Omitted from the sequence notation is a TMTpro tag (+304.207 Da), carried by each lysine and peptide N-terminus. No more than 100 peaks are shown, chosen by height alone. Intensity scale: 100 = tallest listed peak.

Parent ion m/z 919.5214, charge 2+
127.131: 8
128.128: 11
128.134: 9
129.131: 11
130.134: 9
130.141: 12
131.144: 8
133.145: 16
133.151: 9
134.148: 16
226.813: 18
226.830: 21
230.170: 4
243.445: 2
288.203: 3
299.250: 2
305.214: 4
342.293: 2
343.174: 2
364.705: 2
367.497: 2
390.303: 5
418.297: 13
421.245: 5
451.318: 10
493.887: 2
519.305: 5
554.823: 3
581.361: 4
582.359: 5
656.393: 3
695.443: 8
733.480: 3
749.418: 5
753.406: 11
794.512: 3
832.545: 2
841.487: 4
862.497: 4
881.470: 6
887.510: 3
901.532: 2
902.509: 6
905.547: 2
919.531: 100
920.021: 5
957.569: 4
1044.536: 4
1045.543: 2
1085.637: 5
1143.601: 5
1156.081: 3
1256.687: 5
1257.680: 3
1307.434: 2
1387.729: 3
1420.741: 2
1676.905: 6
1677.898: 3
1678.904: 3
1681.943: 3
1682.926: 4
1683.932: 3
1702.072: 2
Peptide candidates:
  LYGN[+0.9840]QYVIMK: 99%
Mods: deamidation on N4
Molecular formula: C73[13C]14H138N14[15N]4O22S
Mass error: -1.2 ppm
Explained intensity: 47%
Cleavages seen: 8 of 9
Measured neutral mass: 1837.028 Da
Order taken from the database: G3-N4
Assignments:
- 451.318: y1
- 582.359: y2
- 695.443: y3
- 794.512: y4
- 957.569: y5
- 1085.637: y6
- 1420.741: y9
- 418.297: b1
- 581.361: b2
- 753.406: b4
- 881.470: b5
- 1044.536: b6
- 1143.601: b7
- 1256.687: b8
- 1387.729: b9
- 390.303: a1
- 305.214: cleaved tag
- 127.131: reporter
- 128.128: reporter
- 128.134: reporter
- 129.131: reporter
- 130.134: reporter
- 130.141: reporter
- 131.144: reporter
- 133.145: reporter
- 133.151: reporter
- 134.148: reporter
- 1045.543: b6 isotope
- 1257.680: b8 isotope

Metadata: Digestion of the proteins employed trypsin. MS used: Orbitrap Fusion Lumos.